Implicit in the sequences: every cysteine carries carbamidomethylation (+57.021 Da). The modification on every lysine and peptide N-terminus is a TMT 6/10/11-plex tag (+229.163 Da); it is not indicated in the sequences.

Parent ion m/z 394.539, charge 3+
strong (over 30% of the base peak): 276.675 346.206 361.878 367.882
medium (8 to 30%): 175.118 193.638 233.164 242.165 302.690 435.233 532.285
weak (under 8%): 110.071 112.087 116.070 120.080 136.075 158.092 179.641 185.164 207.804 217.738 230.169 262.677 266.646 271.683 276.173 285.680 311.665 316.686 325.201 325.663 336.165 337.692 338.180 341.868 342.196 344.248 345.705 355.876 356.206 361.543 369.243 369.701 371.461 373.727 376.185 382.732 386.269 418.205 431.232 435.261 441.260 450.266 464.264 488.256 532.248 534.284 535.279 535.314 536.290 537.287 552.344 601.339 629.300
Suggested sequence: RPS[+79.9663]PPYR
Conf.: firm
PTMs: phosphorylation on S3
Molecular formula: C47[13C]4H82N14[15N]O15P
Calculated monoisotopic mass: 1180.5957 Da
Intensity explained: 44%
Bonds covered: 6 of 6
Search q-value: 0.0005
Ion assignments: 112.087: immonium R-NH3, 136.075: immonium Y, 158.092: y1-NH3, 175.118: y1, 193.638: b1 2+, 230.169: cleaved tag, 242.165: b2 2+, 266.646: y4 2+, 276.675: b3-H3PO4 2+, 325.201: b4-H3PO4 2+, 325.663: b3 2+, 338.180: y2, 361.878: parent-H3PO4 3+, 373.727: b5-H3PO4 2+, 386.269: b1, 418.205: y3-NH3, 435.233: y3, 532.285: y4, 552.344: b3-H3PO4

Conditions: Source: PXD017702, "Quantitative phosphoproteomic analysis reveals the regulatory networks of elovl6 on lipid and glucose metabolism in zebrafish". The analysed material came from Danio rerio. Sample conditions: material: liver; extract: IMAC phosphopeptide enrichment; tmt mix: wild type and elovl6 knockout livers. Proteolysis was carried out with trypsin. Spectra were recorded on Q Exactive Plus using HCD fragmentation.